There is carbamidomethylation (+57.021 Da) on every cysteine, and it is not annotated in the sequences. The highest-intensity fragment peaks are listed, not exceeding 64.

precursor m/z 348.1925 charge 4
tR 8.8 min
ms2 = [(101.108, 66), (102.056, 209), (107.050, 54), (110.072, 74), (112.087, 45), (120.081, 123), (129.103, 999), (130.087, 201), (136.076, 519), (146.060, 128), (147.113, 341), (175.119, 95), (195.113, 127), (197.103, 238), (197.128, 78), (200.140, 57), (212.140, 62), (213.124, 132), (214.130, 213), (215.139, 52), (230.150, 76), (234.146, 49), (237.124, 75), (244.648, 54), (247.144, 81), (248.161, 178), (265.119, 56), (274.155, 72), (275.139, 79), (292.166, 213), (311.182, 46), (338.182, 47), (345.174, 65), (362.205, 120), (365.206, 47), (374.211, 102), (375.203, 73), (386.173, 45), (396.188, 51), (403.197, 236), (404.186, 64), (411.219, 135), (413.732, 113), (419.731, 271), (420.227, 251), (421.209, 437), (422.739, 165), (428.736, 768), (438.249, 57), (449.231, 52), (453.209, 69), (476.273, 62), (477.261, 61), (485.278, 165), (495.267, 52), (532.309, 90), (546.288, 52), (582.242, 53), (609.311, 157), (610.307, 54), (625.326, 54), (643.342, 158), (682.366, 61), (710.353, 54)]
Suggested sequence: KYELGRPPSNTK
Certainty: 0.99
Could also be: -
Modified residues: none | Theoretical neutral mass: 1388.7412 Da | Precursor mass error: -0.2 ppm | Intensity explained: 74% | Bonds covered: 9 of 11 | Protein match: 40S ribosomal protein S8 (PF3D7_1408600, Q8IM10) | Order not fixed by the main ion series: K1-Y2, G5-R6
Ions assigned: {"a1": 101.11, "imm(E)": 102.06, "imm(R-NH3)": 112.09, "y1-H2O": 129.10, "y1-NH3": 130.09, "imm(Y)": 136.08, "y1": 147.11, "internal-PP": 195.11, "internal-GR": 214.13, "y2-H2O": 230.15, "y2": 248.16, "b2-H2O": 274.16, "b2-NH3": 275.14, "b2": 292.17, "internal-GRP": 311.18, "y3-NH3": 345.17, "y3": 362.21, "b6-H2O^2": 365.21, "b6^2": 374.21, "internal-PPSN": 396.19, "b3-H2O": 403.20, "b3-NH3": 404.19, "b7-H2O^2": 413.73, "y8-H2O^2": 419.73, "y8-NH3^2": 420.23, "b3": 421.21, "b7^2": 422.74, "y8^2": 428.74, "internal-RPPS": 438.25, "y4": 449.23, "y9-H2O^2": 476.27, "y9^2": 485.28, "y5": 546.29, "y6-H2O": 625.33, "y6": 643.34}

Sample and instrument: The biological source of the sample is Plasmodium falciparum 3D7. Experimental condition: strain: 3D7; material: gametocytes; extract: acid-extracted histones, in-gel digest. Proteins were proteolysed with trypsin. Instrument for these spectra: Q Exactive Plus.